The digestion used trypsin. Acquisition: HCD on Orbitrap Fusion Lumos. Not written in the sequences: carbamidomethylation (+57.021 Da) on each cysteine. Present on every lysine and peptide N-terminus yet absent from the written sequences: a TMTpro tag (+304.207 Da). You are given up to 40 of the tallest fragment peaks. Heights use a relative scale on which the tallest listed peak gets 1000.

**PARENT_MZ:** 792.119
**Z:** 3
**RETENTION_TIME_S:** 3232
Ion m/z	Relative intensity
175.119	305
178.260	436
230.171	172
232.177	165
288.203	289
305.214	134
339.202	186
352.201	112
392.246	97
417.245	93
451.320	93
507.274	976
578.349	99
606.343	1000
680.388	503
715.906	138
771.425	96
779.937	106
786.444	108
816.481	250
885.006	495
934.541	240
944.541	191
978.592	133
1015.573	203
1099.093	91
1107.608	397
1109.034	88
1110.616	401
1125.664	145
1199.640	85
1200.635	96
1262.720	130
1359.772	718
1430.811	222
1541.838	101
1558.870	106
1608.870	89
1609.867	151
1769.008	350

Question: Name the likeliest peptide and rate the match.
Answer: SDVPIQAPHFKEELR
Match confidence: 99%

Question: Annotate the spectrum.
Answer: 175.119 is y1, 288.203 is y2, 305.214 is tag ion, 339.202 is int(PIQ), 392.246 is b1, 417.245 is y3, 507.274 is b2, 578.349 is a3, 606.343 is b3, 680.388 is y8++, 715.906 is y9++, 771.425 is y10-NH3++, 779.937 is y10++, 786.444 is p-NH3+++, 816.481 is b5, 885.006 is y12++, 934.541 is y13++, 944.541 is b6, 978.592 is y5, 1015.573 is b7, 1125.664 is y6, 1262.720 is y7, 1359.772 is y8, 1430.811 is y9, 1541.838 is y10-NH3, 1558.870 is y10, 1769.008 is y12

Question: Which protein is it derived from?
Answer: Titin (Ttn, A2ASS6), residues 32710 to 32724.

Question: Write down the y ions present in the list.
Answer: y1, y2, y3, y5, y6, y7, y8, y9, y10, y12 and y13.